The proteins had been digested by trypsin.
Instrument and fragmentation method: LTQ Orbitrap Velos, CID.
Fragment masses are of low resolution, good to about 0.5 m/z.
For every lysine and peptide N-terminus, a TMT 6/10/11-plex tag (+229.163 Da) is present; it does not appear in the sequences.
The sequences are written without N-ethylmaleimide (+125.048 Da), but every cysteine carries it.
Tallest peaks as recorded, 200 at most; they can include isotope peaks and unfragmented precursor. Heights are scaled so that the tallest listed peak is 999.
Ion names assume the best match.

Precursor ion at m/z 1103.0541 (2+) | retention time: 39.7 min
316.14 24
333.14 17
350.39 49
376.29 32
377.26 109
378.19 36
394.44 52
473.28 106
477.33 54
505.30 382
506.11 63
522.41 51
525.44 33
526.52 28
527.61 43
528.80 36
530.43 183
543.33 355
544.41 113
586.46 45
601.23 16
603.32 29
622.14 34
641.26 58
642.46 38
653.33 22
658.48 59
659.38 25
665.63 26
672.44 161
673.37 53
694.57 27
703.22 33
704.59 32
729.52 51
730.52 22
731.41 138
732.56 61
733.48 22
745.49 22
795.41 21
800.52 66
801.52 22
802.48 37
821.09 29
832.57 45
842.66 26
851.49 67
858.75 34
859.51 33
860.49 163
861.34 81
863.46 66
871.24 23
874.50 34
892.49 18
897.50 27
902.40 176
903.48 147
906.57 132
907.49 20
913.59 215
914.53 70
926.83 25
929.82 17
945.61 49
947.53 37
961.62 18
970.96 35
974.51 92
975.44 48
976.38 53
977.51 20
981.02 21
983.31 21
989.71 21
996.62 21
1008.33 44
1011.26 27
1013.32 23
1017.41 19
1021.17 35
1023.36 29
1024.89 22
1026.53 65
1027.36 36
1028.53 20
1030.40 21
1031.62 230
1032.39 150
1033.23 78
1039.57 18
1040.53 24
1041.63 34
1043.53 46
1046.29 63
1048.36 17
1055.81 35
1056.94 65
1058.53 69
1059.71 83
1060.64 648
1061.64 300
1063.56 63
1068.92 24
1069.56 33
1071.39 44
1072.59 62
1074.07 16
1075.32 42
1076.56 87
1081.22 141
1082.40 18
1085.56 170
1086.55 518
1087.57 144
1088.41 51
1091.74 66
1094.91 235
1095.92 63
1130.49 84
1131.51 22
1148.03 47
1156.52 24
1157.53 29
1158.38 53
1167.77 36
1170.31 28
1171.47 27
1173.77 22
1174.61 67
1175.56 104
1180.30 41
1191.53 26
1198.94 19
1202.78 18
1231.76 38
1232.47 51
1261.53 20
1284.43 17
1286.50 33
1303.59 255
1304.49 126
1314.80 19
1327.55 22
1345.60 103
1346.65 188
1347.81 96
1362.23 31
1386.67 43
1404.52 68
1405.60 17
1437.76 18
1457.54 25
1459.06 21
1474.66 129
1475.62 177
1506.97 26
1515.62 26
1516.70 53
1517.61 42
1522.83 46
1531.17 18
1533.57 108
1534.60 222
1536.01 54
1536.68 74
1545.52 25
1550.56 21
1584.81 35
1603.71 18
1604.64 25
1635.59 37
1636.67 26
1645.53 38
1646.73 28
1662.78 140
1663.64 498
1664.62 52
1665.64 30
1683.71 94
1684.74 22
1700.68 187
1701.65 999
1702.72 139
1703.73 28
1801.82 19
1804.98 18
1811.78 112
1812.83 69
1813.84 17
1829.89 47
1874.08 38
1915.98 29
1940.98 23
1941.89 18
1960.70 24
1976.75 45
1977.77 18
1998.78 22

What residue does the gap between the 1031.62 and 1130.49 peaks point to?
Peak-to-peak difference 98.87; matches valine (V), residue mass 99.07.

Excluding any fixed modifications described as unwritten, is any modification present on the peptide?
Modifications to report: none.

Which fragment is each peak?
543.33 y5 | 672.44 y6 +E | 902.40 y8 +TE | 1031.62 y9 +E | 1130.49 y10 +V | 1231.76 y11 +T | 1345.60 y12 +N | 1474.66 y13 +E | 1700.68 y15 +PE | 377.26 b1 +F | 505.30 b2 +Q | 731.41 b4 +PE | 860.49 b5 +E | 974.51 b6 +N | 1174.61 b8 +TV | 1303.59 b9 +E | 1533.57 b11 +TE | 1662.78 b12 +E | 316.14 y3-NH3 | 1683.71 y15-NH3 | 1811.78 y16-NH3 | 1058.53 b7-NH3 | 1156.52 b8-H2O | 1157.53 b8-NH3 | 1386.67 b10-H2O | 1516.70 b11-NH3 | 477.33 a2 | 1094.91 parent-NH3²⁺ | 378.19 b1 isotope | 506.11 b2 isotope | 544.41 y5 isotope | 732.56 b4 isotope | 861.34 b5 isotope | 975.44 b6 isotope | 1131.51 y10 isotope | 1304.49 b9 isotope | 1517.61 b11-NH3 isotope | 1684.74 y15-NH3 isotope | 1812.83 y16-NH3 isotope

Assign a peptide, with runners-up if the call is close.
1) FQPEENTVETEEPLSAR | 99%

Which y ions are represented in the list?
y5, y6, y8, y9, y10, y11, y12, y13 and y15.